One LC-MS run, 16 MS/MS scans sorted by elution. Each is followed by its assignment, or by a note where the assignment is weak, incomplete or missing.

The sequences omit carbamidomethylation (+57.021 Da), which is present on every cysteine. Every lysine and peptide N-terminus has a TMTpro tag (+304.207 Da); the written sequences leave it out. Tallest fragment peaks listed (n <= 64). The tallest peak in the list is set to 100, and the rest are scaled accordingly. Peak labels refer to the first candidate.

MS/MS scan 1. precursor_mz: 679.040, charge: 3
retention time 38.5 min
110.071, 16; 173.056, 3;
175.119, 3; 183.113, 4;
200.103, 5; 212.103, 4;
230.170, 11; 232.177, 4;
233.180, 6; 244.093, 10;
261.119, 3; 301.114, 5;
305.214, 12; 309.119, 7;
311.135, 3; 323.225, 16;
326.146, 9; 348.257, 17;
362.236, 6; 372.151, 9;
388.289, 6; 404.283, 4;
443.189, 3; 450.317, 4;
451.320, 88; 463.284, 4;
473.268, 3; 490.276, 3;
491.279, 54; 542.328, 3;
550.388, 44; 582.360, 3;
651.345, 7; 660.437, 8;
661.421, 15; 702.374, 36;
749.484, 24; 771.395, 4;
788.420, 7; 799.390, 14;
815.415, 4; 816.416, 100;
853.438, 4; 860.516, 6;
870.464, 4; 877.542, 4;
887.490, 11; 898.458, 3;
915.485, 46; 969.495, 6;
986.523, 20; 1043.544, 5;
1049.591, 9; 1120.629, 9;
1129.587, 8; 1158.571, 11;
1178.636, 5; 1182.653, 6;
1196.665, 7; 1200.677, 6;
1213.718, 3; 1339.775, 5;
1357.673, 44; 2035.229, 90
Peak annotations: y1 +K (451.320), y2 +V (550.388), y4 +AQ (749.484), y5 +Q (877.542), y7 +GN[Deamidated] (1049.591), y8 +A (1120.629), b1 +G (362.236), b2 +E (491.279), b4 +PN (702.374), b5 +N (816.416), b6 +V (915.485), b7 +A (986.523), b8 +G (1043.544), b9 +N[Deamidated] (1158.571), b11 +QA (1357.673), y3-H2O (660.437), y3-NH3 (661.421), y5-NH3 (860.516), b2-H2O (473.268), b5-NH3 (799.390), b6-NH3 (898.458), b7-NH3 (969.495), a2 (463.284), a5 (788.420), a6 (887.490), internal-GN[Deamidated] (173.056), internal-QA (200.103), internal-PN (212.103), internal-N[Deamidated]Q (244.093), internal-GN[Deamidated]Q (301.114), internal-PNN (326.146), internal-AGN[Deamidated]Q (372.151), internal-N[Deamidated]QAQ (443.189), intact tag (305.214)
Likeliest peptide: GEPNNVAGN[Deamidated]QAQVK - 99%

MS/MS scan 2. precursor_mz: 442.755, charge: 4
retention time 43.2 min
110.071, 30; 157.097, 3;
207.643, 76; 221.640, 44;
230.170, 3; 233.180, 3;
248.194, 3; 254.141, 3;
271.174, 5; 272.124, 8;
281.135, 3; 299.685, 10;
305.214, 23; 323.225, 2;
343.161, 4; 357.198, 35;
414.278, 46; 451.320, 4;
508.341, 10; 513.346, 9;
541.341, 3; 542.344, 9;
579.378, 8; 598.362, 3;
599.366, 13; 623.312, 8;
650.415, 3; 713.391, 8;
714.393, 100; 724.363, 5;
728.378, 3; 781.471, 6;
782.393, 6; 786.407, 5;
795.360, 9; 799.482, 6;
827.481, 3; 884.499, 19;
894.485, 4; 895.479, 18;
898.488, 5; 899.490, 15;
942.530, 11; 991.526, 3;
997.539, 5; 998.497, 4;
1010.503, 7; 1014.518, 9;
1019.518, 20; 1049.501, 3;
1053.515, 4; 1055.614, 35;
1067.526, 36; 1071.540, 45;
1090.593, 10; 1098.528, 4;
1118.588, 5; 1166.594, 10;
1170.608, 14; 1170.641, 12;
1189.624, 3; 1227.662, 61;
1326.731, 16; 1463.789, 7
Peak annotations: none
Likeliest peptide: unidentified

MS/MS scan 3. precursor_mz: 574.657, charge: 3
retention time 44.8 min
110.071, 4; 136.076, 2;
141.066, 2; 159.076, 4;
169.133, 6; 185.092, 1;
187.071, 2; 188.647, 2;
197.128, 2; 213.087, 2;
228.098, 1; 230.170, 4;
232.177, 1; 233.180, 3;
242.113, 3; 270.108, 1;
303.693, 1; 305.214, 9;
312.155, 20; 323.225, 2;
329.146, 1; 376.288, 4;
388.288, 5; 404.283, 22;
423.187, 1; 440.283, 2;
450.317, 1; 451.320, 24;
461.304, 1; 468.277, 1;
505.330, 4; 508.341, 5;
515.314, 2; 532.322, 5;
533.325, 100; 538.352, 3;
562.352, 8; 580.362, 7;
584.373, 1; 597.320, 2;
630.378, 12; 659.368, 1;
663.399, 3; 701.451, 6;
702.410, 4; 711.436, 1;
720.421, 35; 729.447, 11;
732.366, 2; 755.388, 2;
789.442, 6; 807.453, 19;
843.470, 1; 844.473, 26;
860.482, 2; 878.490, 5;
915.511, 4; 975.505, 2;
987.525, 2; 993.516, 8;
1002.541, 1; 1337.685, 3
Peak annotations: y1 +K (451.320), y2 +E (580.362), y3 +T[Dehydrated] (663.399), y4 +G (720.421), y5 +S (807.453), y6 +A (878.490), y7 +D (993.516), b1 +V (404.283), b2 +E (533.325), b3 +P (630.378), b4 +V (729.447), b5 +D (844.473), b6 +A (915.511), b7 +S (1002.541), y2-H2O (562.352), y4-H2O (702.410), y5-H2O (789.442), y6-H2O (860.482), y7-H2O (975.505), b2-H2O (515.314), b4-H2O (711.436), a1 (376.288), a2 (505.330), a4 (701.451), internal-GT[Dehydrated] (141.066), internal-AS (159.076), internal-PV-CO (169.133), internal-T[Dehydrated]E-CO (185.092), internal-DA (187.071), internal-PV (197.128), internal-T[Dehydrated]E (213.087), internal-SGT[Dehydrated] (228.098), internal-GT[Dehydrated]E (270.108), internal-PVD (312.155), intact tag (305.214)
Likeliest peptide: VEPVDASGT[Dehydrated]EK - 85%; alternatively another sequence or form - 15%

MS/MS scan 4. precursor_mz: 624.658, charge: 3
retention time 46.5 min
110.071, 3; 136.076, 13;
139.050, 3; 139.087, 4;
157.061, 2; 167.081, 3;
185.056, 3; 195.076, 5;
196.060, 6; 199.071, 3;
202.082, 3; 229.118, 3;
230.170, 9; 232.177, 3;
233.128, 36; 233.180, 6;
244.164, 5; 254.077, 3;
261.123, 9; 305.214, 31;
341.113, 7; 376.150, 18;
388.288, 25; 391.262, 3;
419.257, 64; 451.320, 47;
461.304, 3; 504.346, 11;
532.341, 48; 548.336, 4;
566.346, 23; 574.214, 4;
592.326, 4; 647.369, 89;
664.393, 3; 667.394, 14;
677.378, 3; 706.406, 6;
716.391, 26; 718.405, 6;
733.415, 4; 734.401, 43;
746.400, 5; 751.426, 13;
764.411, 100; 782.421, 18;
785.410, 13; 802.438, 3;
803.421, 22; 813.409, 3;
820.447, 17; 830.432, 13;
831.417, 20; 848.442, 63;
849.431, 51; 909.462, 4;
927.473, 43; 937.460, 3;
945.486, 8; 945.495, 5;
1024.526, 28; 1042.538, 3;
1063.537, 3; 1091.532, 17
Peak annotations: none
Likeliest peptide: not identified

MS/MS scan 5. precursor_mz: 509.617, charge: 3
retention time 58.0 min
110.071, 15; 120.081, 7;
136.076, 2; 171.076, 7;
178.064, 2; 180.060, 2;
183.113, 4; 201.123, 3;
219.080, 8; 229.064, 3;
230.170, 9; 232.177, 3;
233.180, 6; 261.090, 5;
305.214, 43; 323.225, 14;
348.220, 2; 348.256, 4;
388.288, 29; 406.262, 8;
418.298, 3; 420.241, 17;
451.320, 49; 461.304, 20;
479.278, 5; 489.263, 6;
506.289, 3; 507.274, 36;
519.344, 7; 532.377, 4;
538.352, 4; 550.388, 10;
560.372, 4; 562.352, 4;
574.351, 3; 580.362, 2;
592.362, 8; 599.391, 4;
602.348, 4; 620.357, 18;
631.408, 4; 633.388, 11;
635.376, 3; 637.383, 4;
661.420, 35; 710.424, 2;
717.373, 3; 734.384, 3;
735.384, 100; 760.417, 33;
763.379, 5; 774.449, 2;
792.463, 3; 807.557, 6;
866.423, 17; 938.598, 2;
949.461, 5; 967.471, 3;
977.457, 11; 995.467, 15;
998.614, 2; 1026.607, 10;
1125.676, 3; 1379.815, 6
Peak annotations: y1 +K (451.320), y2 +V (550.388), y3 +E[Dehydrated] (661.420), y4 +M (792.463), b1 +D (420.241), b2 +S (507.274), b3 +L (620.357), b4 +D (735.384), b5 +M (866.423), b6 +E[Dehydrated] (977.457), y2-H2O (532.377), y4-H2O (774.449), b2-H2O (489.263), b3-H2O (602.348), b4-H2O (717.373), a2 (479.278), a3 (592.362), a6 (949.461), internal-SL-H2O (183.113), internal-SL (201.123), intact tag (305.214)
Likeliest peptide: DSLDME[Dehydrated]VK - 90%

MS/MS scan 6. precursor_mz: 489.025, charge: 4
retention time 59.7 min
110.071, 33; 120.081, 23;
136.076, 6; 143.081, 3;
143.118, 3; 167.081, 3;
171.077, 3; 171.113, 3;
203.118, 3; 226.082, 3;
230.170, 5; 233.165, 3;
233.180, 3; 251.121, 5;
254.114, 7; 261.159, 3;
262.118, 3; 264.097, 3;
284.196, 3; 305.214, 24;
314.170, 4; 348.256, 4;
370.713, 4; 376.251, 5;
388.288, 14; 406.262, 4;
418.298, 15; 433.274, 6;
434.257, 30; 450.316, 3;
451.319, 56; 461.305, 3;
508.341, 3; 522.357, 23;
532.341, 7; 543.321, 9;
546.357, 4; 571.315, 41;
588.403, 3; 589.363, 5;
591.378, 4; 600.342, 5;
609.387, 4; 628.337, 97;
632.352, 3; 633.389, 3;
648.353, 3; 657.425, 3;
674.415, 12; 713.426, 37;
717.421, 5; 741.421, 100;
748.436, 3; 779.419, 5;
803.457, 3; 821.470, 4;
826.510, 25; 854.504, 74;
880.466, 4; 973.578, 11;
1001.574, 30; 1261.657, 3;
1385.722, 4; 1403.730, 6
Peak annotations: y1 +K (451.319), y2 +A (522.357), y3 +S (609.387), y5 +ET[Dehydrated] (821.470), b1 +E (434.257), b2 +H (571.315), b3 +G (628.337), b4 +L (741.421), b5 +I (854.504), b6 +F (1001.574), b8 +ME (1261.657), y3-H2O (591.378), y4-H2O (674.415), y5-H2O (803.457), a1 (406.262), a2 (543.321), a3 (600.342), a4 (713.426), a5 (826.510), a6 (973.578), internal-T[Dehydrated]S-CO (143.081), internal-GL-CO (143.118), internal-T[Dehydrated]S (171.077), internal-GL (171.113), internal-IF-CO (233.165), internal-IF (261.159), internal-GLI (284.196), imm(H) (110.071), imm(F) (120.081), intact tag (305.214)
Likeliest peptide: EHGLIFMET[Dehydrated]SAK - 80%; alternatively EHGLIFMETS[Dehydrated]AK - 5%; alternatively another sequence or form - 15%
Positional isomers that this scan does not fully resolve.

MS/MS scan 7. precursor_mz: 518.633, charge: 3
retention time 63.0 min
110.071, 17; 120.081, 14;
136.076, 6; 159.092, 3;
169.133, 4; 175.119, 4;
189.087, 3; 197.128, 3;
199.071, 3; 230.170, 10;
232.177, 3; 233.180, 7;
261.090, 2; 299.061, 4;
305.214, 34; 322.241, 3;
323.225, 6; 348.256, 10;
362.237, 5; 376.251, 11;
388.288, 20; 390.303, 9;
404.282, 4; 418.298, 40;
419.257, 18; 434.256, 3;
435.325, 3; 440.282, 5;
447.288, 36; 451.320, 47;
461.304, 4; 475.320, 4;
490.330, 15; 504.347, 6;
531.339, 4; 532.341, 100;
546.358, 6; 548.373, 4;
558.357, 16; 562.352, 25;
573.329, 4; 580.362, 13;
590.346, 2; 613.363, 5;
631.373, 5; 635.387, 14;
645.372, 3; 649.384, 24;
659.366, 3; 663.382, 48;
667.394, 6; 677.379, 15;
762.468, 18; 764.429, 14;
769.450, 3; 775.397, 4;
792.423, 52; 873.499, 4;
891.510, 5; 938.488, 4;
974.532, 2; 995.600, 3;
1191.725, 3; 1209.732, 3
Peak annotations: y1 +K (451.320), y2 +E (580.362), y3 +S[Dehydrated] (649.384), y4 +L (762.468), y5 +E (891.510), b1 +L (418.298), b2 +N (532.341), b3 +M (663.382), b4 +E (792.423), b6 +LS[Dehydrated] (974.532), y2-H2O (562.352), y3-H2O (631.373), y5-H2O (873.499), b3-H2O (645.372), b4-NH3 (775.397), a1 (390.303), a2 (504.347), a3 (635.387), a4 (764.429), internal-S[Dehydrated]E (199.071), internal-ME (261.090), intact tag (305.214)
Likeliest peptide: LNMELS[Dehydrated]EK - 85%; alternatively another sequence or form - 15%

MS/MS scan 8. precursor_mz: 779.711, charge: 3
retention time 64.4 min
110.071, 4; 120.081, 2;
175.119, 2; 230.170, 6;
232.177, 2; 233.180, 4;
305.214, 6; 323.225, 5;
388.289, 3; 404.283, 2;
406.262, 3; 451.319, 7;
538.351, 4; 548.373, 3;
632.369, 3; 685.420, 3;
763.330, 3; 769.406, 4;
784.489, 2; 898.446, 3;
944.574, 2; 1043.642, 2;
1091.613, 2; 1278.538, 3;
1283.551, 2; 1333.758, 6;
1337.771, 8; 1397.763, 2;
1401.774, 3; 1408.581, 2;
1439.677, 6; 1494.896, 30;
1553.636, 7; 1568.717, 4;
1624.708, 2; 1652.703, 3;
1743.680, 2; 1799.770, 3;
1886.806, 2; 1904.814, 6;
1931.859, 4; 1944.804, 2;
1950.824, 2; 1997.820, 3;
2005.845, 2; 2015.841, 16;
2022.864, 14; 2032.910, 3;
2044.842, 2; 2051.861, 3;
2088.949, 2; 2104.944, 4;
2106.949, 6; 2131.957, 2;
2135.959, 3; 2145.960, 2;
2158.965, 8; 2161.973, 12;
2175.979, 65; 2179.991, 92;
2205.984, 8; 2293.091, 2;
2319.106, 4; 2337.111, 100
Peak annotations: y1 +K (451.319), y2 +S (538.351), y3 +F (685.420), y4 +V (784.489), y10 (1439.677), y11 +E (1568.717), y14 +SFE (1931.859), b1 +T (406.262), b4 +SFE (769.406), b5 +E (898.446), b11 (1553.636), b12 +V (1652.703), b13 +F (1799.770), b14 +S (1886.806), a12 (1624.708), parent (2337.111), imm(F) (120.081), intact tag (305.214)
Likeliest peptide: TSFEEGTGECEVFSK and a sodium ion in place of a proton (+21.982 Da), position not fixed by the fragments - 40%; alternatively another sequence or form - 60%

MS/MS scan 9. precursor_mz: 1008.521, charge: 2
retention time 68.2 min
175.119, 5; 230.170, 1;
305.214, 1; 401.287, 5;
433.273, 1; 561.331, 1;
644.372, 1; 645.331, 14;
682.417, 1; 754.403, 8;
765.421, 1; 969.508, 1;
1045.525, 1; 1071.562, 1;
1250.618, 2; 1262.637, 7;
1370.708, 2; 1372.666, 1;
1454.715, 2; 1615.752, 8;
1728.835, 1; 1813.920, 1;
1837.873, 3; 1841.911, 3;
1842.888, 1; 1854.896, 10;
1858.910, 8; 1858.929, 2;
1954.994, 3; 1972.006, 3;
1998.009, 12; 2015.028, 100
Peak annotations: y1 +R (175.119), y3 +IL (401.287), y5 +QD (644.372), y10 (1262.637), b5 (754.403), b7 +YQ (1045.525), b10 +PTE (1372.666), b12 +QD (1615.752), b13 +I (1728.835), b14 +L (1841.911), a14 (1813.920), intact tag (305.214)
Likeliest peptide: IGAADYQPTEQDILR with a sodium ion in place of a proton (+21.982 Da) (unlocalised) - 40%; alternatively another sequence or form - 60%

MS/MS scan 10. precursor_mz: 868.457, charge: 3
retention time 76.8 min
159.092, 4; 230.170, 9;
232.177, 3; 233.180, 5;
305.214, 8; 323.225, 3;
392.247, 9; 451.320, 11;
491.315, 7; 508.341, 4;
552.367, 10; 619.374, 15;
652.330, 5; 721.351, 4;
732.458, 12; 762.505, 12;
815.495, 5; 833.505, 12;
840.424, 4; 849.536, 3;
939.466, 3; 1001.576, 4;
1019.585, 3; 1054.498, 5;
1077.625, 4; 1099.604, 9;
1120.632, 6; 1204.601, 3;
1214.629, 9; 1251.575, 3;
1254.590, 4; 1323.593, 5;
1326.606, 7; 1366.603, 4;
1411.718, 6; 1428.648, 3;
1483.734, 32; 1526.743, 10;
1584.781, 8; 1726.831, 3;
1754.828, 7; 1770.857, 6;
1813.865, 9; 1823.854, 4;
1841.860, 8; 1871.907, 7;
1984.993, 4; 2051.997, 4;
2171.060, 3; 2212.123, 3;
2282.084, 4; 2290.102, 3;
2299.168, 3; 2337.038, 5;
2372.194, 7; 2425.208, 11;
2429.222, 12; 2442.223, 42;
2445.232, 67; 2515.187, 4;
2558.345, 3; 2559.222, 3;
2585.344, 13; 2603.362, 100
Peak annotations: y1 +K (451.320), y2 +T (552.367), y4 +PI (762.505), y5 +S (849.536), y7 +NN (1077.625), y8 +D[Cation:Na] (1214.629), y11 +PGD (1483.734), y12 +T (1584.781), y13 +W (1770.857), y14 +T (1871.907), y15 +L (1984.993), y17 +VQ (2212.123), b1 +S (392.247), b2 +V (491.315), b3 +Q (619.374), b4 +L (732.458), b5 +T (833.505), b6 +W (1019.585), b7 +T (1120.632), b11 (1526.743), b13 +NN (1754.828), b14 +S (1841.860), b16 +PI (2051.997), b5-H2O (815.495), b6-H2O (1001.576), b14-H2O (1823.854), a13 (1726.831), a14 (1813.865), parent (2603.362), imm(W) (159.092), intact tag (305.214)
Likeliest peptide: SVQLTWTPGDDNNSPITK, carrying a sodium ion in place of a proton (+21.982 Da) at an undetermined site - 90%

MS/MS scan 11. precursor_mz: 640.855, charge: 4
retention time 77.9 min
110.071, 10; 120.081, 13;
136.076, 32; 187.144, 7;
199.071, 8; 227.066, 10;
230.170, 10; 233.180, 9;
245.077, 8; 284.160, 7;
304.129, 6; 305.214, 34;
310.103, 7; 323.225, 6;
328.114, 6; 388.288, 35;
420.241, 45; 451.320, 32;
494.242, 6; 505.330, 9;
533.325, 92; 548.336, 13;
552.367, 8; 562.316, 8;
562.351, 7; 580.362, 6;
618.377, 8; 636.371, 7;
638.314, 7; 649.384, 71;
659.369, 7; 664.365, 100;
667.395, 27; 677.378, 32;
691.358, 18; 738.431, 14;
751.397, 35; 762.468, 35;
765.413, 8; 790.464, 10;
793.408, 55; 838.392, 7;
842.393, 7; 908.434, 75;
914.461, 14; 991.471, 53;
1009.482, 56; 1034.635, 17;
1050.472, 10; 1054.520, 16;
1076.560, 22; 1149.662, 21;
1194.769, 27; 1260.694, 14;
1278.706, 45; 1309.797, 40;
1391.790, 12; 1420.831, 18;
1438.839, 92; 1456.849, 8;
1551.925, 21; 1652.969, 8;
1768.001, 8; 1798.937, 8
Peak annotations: y1 +K (451.320), y2 +T (552.367), y3 +D[Dehydrated] (649.384), y4 +L (762.468), y5 +K (1194.769), y6 +D (1309.797), y7 +E (1438.839), y8 +I (1551.925), y9 +T (1652.969), y10 +D (1768.001), b1 +D (420.241), b2 +I (533.325), b3 +M (664.365), b4 +E (793.408), b5 +D (908.434), b6 +T (1009.482), b10 (1798.937), y7-H2O (1420.831), b6-H2O (991.471), a2 (505.330), a3 (636.371), a4 (765.413), internal-D[Dehydrated]T (199.071), internal-ED-H2O (227.066), internal-ED (245.077), internal-DK (548.336), internal-EDK-H2O (659.369), internal-EDK (677.378), internal-IEDK (790.464), intact tag (305.214)
Likeliest peptide: DIMEDTIEDKLD[Dehydrated]TK - 75%; alternatively DIMEDTIEDKLDT[Dehydrated]K - 5%; alternatively another sequence or form - 20%
Positional isomers that this scan does not fully resolve.

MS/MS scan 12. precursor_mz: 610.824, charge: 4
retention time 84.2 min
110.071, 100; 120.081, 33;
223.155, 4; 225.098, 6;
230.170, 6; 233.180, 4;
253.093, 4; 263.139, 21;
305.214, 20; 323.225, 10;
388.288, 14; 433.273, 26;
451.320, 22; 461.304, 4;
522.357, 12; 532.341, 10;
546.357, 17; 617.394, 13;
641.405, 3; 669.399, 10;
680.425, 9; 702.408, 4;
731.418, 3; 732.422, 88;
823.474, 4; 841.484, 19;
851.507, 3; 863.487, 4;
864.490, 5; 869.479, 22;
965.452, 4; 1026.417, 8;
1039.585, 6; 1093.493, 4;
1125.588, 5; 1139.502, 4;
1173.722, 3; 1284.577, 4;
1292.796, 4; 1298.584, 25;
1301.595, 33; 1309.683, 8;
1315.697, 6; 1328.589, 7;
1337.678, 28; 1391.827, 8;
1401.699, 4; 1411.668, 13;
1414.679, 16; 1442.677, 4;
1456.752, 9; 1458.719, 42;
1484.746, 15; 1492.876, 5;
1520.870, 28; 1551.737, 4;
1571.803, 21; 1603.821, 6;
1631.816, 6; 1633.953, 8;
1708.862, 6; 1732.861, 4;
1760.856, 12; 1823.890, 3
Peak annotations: none
Likeliest peptide: none found

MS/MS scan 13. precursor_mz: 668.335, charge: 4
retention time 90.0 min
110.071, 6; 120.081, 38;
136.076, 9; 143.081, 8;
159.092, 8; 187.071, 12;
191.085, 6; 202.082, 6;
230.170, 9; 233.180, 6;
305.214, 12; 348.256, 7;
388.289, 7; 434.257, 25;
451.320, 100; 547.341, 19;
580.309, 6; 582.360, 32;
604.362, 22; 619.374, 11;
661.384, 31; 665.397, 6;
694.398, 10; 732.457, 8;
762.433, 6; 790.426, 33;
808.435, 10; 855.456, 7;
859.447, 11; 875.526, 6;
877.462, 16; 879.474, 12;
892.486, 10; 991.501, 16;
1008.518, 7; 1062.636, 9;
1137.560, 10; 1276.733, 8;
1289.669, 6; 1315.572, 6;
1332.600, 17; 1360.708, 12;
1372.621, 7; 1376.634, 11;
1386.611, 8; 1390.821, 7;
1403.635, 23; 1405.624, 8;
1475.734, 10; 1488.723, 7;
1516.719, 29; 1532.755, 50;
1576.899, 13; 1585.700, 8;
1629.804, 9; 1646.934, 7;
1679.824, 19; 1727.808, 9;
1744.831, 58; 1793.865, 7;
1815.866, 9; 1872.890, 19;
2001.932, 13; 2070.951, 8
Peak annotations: y1 +K (451.320), y2 +M (582.360), y5 +GES (855.456), y11 (1475.734), y12 +G (1532.755), y13 +F (1679.824), y14 +N (1793.865), b1 +E (434.257), b2 +L (547.341), b3 +G (604.362), b4 +G (661.384), b5 +E (790.426), b6 +S (877.462), b7 +N (991.501), b10 +FGD[Cation:Na] (1332.600), b11 +A (1403.635), b12 +L (1516.719), b13 +L (1629.804), b14 +D (1744.831), b15 +A (1815.866), b16 +G (1872.890), b17 +E (2001.932), b6-H2O (859.447), b10-NH3 (1315.572), b11-NH3 (1386.611), b14-NH3 (1727.808), b18-H2O (2070.951), a5 (762.433), a12 (1488.723), internal-GE (187.071), internal-SN (202.082), imm(F) (120.081), intact tag (305.214)
Likeliest peptide: ELGGESNFGDALLDAGESMK, carrying a sodium ion in place of a proton (+21.982 Da) at an undetermined site - 90%

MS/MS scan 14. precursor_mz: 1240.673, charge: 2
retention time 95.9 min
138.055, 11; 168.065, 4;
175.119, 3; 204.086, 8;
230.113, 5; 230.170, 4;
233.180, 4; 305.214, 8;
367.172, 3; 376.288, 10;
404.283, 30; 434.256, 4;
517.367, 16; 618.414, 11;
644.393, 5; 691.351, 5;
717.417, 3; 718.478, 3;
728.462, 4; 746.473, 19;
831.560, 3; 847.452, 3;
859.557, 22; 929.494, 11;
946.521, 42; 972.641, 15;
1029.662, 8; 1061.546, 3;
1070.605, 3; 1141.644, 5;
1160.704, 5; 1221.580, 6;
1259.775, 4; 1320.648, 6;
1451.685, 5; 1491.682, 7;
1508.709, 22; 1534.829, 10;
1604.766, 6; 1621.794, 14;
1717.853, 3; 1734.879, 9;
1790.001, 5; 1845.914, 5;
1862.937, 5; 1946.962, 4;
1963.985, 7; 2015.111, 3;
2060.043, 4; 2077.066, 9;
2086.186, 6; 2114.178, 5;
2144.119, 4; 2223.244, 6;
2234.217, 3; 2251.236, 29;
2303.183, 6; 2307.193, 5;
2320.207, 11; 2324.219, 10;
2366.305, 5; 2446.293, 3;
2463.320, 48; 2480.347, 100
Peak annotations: y2 +PN (230.113), y3 +H (367.172), y6 +PQV (691.351), y7 +R (847.452), y8 +V (946.521), y9 +D (1061.546), y10 +C (1221.580), y11 +V (1320.648), y12 +M (1451.685), y13 +G (1508.709), y14 +L (1621.794), y15 +L (1734.879), y16 +Q (1862.937), y17 +T (1963.985), y18 +L (2077.066), b1 +V (404.283), b2 +L (517.367), b3 +T (618.414), b4 +Q (746.473), b5 +L (859.557), b6 +L (972.641), b7 +G (1029.662), b8 +M (1160.704), b9 +V (1259.775), b11 +CD (1534.829), b13 +VR (1790.001), b15 +PQ (2015.111), b16 +V (2114.178), b17 +H (2251.236), y8-NH3 (929.494), y13-NH3 (1491.682), y14-NH3 (1604.766), y15-NH3 (1717.853), y16-NH3 (1845.914), y17-NH3 (1946.962), y18-NH3 (2060.043), b4-H2O (728.462), b17-NH3 (2234.217), a1 (376.288), a4 (718.478), a5 (831.560), a16 (2086.186), a17 (2223.244), parent (2480.347), intact tag (305.214)
Likeliest peptide: VLTQLLGMVCDVRPQVHPN - 99%

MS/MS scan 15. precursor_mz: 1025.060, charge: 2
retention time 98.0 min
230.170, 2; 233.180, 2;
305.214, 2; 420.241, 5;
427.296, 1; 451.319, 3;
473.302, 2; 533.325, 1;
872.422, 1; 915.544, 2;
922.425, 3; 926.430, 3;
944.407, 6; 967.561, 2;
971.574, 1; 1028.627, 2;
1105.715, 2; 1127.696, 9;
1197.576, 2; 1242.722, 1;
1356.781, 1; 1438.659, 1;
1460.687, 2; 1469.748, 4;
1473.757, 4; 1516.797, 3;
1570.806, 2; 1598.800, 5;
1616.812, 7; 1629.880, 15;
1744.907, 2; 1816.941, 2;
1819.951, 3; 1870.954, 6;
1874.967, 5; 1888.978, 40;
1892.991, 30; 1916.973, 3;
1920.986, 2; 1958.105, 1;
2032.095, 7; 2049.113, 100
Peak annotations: y1 +K (451.319), y5 (915.544), y6 +L (1028.627), y7 +V (1127.696), y8 +D (1242.722), y10 +CN (1516.797), y11 +I (1629.880), b1 +D (420.241), b2 +I (533.325), b5 +CND (922.425), b11 (1598.800), a11 (1570.806), parent (2049.113), intact tag (305.214)
Likeliest peptide: DICNDVLSLLEK with a sodium ion in place of a proton (+21.982 Da); the site is not settled - 90%

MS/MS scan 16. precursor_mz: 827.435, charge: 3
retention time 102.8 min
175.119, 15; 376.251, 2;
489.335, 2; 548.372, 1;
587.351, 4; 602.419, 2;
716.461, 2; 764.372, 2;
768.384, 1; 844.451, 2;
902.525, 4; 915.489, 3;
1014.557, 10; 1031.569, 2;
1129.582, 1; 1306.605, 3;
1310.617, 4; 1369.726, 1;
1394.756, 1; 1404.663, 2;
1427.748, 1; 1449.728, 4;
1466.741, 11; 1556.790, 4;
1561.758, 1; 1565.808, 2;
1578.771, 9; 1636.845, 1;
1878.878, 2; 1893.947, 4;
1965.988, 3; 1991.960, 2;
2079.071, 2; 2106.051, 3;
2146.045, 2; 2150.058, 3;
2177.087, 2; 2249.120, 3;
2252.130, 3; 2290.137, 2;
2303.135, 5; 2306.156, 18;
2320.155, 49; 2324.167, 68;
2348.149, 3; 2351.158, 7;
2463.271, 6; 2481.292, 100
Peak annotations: y1 +R (175.119), y5 (587.351), y8 +GAE (844.451), y9 +A (915.489), y10 +V (1014.557), y11 +D (1129.582), y14 +LAN (1427.748), y15 +E[Cation:Na] (1578.771), y18 +NAD (1878.878), y19 +I (1991.960), b1 +A (376.251), b2 +L (489.335), b3 +I (602.419), b4 +N (716.461), b6 +AD (902.525), b11 (1466.741), b12 +V (1565.808), b13 +A (1636.845), b16 +GAE (1893.947), y15-NH3 (1561.758)
Likeliest peptide: ALINADELANDVAGAEALLDR plus a sodium ion in place of a proton (+21.982 Da), site not determined - 90%

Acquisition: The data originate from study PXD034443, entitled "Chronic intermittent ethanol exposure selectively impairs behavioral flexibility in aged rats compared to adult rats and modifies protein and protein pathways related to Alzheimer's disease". Species: Rattus norvegicus. Hippocampus homogenized in 8 M urea/HEPES by sonication, reduced with TCEP, alkylated with iodoacetamide, trypsin digested; TMTpro labelled, fractionated, phosphopeptides enriched for phospho runs; analysed on Q Exactive HF. Sample conditions: material: hippocampus; time: aged (70 weeks old at start); tmt mix: ethanol gavage and water gavage rats; fraction: 17. Protease for the digest: trypsin. Acquisition instrument: Q Exactive HF.